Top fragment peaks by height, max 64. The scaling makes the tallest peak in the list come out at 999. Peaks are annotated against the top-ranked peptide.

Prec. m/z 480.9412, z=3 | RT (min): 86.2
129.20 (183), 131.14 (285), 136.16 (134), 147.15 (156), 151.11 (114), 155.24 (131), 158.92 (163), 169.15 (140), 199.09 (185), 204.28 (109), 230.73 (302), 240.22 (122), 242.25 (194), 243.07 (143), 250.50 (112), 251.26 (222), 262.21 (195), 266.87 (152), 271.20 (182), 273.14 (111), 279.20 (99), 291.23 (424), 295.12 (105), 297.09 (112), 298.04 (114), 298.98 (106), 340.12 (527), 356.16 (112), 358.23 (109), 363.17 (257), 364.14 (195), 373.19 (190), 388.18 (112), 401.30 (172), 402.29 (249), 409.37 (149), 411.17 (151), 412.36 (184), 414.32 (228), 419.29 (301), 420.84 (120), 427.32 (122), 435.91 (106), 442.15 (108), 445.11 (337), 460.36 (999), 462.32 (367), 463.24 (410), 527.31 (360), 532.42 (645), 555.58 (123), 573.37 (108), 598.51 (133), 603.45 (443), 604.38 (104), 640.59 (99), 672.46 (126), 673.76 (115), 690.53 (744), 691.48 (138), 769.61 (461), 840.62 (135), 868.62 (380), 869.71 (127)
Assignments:
129.20 → y(1)-18
136.16 → imm Y
147.15 → y(1)
230.73 → y(4)^2
262.21 → y(2)
363.17 → y(3)
401.30 → y(7)^2
414.32 → b(3)
460.36 → y(4)
527.31 → b(4)
573.37 → y(5)
672.46 → y(6)
769.61 → b(6)
868.62 → b(7)
869.71 → b(7) 13C
Likeliest peptide: YLHLLEVIPTDK [99%]
PTMs: none
Theoretical neutral mass: 1439.8024 Da
Mass error: -0.4 ppm
Intensity explained: 30%
Backbone bonds with an ion: 9 of 11
Source protein: Probable 3-hydroxyacyl-CoA dehydrogenase (DR_2477, P83589)
Location: 151-162
Protein's organism: Deinococcus radiodurans
Residues whose order the peaks leave open: Y1-H3

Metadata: Proteins were digested with trypsin. Fragmentation technique: HCD. Low-resolution MS/MS; allow 0.5 m/z on fragment masses.